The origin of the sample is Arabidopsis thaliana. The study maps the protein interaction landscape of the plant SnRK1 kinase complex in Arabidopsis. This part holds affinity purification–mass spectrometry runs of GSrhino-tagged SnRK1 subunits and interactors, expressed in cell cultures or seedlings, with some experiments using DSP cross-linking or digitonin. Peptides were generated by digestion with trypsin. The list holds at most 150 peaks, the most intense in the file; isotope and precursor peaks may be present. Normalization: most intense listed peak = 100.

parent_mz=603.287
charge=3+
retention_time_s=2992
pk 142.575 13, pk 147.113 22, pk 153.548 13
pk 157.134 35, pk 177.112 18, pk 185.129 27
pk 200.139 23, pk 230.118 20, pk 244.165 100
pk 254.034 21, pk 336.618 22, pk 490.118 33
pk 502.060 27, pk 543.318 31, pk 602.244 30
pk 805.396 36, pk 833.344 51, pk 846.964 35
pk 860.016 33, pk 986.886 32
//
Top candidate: AIEQMEMVAMMEGIPK
How sure: 90%
Competing matches: none found
Monoisotopic mass: 1806.8388 Da
Share of listed intensity explained: 40%
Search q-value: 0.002
Residues the ladder does not order: A1-I2, E3-A9, E12-I14
Peaks accounted for: 147.113 [y1+], 244.165 [y2+], 543.318 [y5+], 805.396 [y7+], 185.129 [b2+], 157.134 [a2+]